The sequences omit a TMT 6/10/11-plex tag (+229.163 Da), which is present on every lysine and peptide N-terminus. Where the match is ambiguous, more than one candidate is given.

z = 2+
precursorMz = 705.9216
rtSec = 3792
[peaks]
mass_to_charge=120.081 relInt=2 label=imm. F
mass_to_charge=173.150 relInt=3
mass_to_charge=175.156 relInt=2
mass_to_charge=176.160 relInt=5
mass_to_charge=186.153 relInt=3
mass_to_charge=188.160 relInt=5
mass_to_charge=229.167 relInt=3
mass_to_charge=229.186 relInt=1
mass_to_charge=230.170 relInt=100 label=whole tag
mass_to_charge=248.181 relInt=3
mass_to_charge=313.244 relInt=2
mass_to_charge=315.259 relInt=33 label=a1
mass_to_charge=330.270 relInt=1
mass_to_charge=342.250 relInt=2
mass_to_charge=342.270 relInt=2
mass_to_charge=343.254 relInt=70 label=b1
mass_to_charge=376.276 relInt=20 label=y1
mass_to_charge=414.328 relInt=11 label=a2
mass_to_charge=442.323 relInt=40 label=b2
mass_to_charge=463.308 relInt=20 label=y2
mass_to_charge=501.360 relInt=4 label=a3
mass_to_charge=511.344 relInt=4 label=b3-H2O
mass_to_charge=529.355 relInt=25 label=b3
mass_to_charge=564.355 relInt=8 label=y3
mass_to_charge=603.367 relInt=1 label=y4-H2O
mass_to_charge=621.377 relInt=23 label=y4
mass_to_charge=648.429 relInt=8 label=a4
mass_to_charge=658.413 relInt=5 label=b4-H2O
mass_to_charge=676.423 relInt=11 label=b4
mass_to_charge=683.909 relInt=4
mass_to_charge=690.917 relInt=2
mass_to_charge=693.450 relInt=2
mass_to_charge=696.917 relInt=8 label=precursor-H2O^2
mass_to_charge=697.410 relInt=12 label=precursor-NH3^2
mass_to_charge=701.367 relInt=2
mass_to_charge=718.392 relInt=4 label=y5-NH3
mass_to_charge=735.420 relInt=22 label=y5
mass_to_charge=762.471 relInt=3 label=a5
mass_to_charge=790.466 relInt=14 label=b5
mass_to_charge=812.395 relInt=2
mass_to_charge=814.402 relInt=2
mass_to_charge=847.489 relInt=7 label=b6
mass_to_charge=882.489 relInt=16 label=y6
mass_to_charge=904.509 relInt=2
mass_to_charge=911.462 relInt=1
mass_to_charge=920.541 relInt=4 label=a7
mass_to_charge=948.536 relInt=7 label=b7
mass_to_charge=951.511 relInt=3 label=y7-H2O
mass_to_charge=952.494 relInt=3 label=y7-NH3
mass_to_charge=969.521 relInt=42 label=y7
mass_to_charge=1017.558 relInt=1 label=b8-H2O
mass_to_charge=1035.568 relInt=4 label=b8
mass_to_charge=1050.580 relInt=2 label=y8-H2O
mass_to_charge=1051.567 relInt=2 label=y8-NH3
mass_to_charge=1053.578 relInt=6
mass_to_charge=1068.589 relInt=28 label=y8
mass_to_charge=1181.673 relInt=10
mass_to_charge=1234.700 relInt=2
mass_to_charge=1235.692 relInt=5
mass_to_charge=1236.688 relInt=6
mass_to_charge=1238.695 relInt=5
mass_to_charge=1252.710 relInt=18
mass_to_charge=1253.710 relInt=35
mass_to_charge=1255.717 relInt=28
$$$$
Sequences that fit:
#1 LVSFNGTSK - very strong
PTMs: only the fixed ones; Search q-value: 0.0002; Protein match: Protein transport protein Sec31A (Sec31, A0A0B4LEZ1); Organism: Drosophila melanogaster; Measured neutral mass: 1409.829 Da

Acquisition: Source species: Drosophila melanogaster. Experimental condition: run type: fraction series; strain: w1118; material: thorax (skeletal muscle), male; mixed conditions: age 1 week and 8 weeks; fraction: 12. Protease for the digest: trypsin. Recorded with HCD fragmentation (instrument: Orbitrap Fusion).